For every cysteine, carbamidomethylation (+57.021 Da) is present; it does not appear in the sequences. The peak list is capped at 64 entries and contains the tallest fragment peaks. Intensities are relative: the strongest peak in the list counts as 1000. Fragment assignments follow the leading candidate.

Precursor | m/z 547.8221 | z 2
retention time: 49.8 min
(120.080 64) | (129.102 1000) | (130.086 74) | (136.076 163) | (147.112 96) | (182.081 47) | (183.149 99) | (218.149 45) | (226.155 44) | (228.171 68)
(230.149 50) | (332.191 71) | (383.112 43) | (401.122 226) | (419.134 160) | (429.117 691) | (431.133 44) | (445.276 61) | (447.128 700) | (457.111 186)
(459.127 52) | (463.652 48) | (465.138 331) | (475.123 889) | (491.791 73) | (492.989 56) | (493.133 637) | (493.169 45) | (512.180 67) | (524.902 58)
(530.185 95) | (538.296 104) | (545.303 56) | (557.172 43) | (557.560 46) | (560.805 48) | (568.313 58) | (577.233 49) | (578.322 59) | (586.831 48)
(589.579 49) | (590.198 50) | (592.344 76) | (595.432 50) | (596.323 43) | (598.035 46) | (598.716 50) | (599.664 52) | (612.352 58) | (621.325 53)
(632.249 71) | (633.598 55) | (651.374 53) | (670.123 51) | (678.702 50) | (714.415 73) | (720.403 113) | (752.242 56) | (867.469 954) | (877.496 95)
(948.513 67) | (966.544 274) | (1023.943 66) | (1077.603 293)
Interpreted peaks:
120.080  immonium F
129.102  y(1)-H2O
130.086  y(1)-NH3
147.112  y(1)
218.149  y(2)
228.171  b(2)
332.191  y(3)
445.276  y(4)
592.344  y(5)
720.403  y(6)
867.469  y(7)
877.496  b(7)
966.544  y(8)
Proposed peptide: KVFQFLNAK (high, 99%)
Mods: none | Formula: C53H83N13O12 | Theoretical neutral mass: 1093.6284 Da | Error: +1.1 ppm | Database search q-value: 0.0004 | Organism: Homo sapiens | Observed mass: 1093.630 Da

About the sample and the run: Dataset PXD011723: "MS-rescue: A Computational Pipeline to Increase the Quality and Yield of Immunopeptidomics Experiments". The sample was taken from Homo sapiens. Peptides analyzed as is, no protease digest. Data were collected on Orbitrap Fusion Lumos.